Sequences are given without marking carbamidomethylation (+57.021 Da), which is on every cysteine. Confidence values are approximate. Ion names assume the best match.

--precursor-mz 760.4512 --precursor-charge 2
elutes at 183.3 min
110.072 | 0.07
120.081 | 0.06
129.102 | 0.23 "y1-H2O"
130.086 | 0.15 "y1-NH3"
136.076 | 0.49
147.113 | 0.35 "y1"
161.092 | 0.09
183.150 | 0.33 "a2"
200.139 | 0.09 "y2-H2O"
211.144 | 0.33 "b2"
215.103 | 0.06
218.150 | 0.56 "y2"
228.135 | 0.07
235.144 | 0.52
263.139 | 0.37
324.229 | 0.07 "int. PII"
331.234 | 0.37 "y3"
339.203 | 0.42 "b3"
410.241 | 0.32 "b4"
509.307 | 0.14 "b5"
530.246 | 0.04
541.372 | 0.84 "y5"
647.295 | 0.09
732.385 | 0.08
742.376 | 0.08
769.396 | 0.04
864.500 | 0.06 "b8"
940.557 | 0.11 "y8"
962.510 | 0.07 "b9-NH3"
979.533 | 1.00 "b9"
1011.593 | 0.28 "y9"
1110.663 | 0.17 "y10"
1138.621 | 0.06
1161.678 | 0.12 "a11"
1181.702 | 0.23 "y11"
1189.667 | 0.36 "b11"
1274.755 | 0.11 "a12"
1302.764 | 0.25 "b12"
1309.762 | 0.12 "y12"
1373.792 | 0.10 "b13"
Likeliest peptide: PLQAVAQRDPIIAK
Estimated confidence: 99%
Mods: none
Precursor mass error: -0.2 ppm
Matched intensity: 77%
Bond coverage: 10 of 13
Species: Homo sapiens
Observed mass: 1518.888 Da
Order not shown by the fragments: P1-L2, Q7-R8, P10-I11

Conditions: Derived from Homo sapiens. Sample details: strain: HEK293T; material: cells; method: Q Exactive, data-dependent MS/MS. Method used for fragmentation: HCD.